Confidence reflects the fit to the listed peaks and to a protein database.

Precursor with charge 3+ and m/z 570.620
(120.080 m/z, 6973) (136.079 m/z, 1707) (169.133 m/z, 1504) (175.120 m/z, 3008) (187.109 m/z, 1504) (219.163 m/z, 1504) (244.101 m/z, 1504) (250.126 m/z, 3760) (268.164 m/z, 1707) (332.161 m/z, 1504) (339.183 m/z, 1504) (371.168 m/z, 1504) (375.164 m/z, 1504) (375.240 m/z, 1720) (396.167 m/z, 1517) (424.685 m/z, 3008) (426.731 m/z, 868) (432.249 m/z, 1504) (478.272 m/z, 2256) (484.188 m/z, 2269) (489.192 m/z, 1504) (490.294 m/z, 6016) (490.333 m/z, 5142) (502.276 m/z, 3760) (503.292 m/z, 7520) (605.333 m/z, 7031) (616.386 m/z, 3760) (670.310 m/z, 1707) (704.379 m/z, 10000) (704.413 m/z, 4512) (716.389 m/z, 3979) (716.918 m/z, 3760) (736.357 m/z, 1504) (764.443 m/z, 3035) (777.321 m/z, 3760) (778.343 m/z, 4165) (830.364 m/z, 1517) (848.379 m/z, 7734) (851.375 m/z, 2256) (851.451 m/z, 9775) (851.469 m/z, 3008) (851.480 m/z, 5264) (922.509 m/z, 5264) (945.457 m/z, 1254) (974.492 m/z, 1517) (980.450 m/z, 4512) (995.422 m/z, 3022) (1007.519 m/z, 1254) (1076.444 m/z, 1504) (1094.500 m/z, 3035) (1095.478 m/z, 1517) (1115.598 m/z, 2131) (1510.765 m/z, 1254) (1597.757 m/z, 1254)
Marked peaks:
175.120: y1 +R
375.240: y3 +TV
503.292: y4 +Q
616.386: y5 +L
974.492: y8 +DEN
268.164: b3 +APV
502.276: b5 +AY
736.357: b7 +SF
851.375: b8 +D
980.450: b9 +E
1094.500: b10 +N
1076.444: b10-18
120.080: F immonium
Proposed sequence: APVAYSFDENLQTVR
Certainty: 99%
Alternatives: none
PTMs: none
Calculated monoisotopic mass: 1708.8420 Da
Intensity explained: 25%
Bonds covered: 9 of 14
Source protein: Glycosyl hydrolase, family 31 (X801_01528, A0A1S8X760)
Residues: 644-658
Protein's organism: Opisthorchis viverrini
Neutral mass: 1708.838 Da
Stretches of unproven order: A1-V3, A4-Y5, S6-F7, T13-V14

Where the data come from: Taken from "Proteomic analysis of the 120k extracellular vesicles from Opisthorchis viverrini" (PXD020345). The sample was obtained from Opisthorchis viverrini. Recorded for this sample: material: 120k extracellular vesicles from adult worm excretory/secretory products; medium: RPMI 1640 with 1% glucose; extract: intravesicular cargo proteins (sonication release); fraction: gel slice 1. Protease used: trypsin. Instrument = TripleTOF 6600.